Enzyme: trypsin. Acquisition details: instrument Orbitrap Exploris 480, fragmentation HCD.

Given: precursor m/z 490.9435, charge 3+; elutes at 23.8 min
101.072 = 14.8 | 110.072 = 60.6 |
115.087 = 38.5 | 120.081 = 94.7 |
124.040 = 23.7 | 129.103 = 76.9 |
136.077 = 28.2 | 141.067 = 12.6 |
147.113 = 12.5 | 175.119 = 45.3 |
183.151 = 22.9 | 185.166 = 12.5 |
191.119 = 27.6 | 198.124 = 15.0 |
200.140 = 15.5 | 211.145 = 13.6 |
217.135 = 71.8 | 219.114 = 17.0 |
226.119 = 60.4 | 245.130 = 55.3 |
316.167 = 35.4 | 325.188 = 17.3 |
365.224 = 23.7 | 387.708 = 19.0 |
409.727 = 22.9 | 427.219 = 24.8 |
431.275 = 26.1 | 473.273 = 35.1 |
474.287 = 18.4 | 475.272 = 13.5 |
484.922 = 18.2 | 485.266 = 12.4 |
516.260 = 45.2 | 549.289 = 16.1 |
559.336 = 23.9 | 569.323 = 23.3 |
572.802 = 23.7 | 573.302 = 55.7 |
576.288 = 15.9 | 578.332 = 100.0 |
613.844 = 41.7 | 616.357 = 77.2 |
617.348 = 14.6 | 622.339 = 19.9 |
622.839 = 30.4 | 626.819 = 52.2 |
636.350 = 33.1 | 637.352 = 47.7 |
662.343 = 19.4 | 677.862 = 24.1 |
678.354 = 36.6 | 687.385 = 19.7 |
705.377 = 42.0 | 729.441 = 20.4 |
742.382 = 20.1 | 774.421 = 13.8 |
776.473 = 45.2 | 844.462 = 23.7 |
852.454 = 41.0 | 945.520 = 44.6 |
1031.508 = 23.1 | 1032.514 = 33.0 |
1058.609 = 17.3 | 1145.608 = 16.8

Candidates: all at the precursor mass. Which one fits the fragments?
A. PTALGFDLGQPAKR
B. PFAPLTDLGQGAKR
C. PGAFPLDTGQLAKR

PFAPLTDLGQGAKR, choice B. Ion matches (b and y): 2 for A, 15 for B and 3 for C.

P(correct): 0.99
Peak labels: 175.119 is y1 | 431.275 is y4 | 559.336 is y5 | 616.357 is y6 | 729.441 is y7 | 365.224 is y7++ | 844.462 is y8 | 945.520 is y9 | 1058.609 is y10 | 578.332 is y11++ | 613.844 is y12++ | 687.385 is y13++ | 245.130 is b2 | 316.167 is b3 | 742.382 is b7 | 569.323 is y11-H2O++ | 217.135 is a2 | 485.266 is p-NH3+++ | 427.219 is internal-PLTD | 101.072 is Q immonium | 120.081 is F immonium